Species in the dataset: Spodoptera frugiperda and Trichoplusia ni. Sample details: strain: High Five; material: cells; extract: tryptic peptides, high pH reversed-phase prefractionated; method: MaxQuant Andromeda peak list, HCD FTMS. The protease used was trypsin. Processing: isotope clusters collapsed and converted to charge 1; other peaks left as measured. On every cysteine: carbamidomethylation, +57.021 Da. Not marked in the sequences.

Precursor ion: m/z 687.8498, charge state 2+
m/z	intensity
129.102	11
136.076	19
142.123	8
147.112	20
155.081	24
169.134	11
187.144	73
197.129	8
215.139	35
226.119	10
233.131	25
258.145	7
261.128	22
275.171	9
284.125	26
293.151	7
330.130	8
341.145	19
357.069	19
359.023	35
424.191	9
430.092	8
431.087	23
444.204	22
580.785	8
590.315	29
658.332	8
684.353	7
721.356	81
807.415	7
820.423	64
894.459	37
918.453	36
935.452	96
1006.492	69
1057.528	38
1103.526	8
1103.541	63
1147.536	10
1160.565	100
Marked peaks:
- 129.102: y1-H2O
- 147.112: y1
- 155.081: internal GP
- 187.144: a2
- 197.129: b2-H2O
- 215.139: b2
- 226.119: internal GPA
- 258.145: y2-NH3
- 275.171: y2
- 284.125: internal PAD
- 341.145: internal GPAD
- 580.785: y11^2
- 590.315: y5
- 721.356: y6
- 820.423: y7
- 935.452: y8
- 1006.492: y9
- 1103.541: y10
- 1160.565: y11
First choice: LTGPADVMSDLQK
Match confidence: 0.99
Precursor mass error: -0.7 ppm
Explained intensity: 67%
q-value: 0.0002
Residues whose order the peaks leave open: L1-T2, S9-L11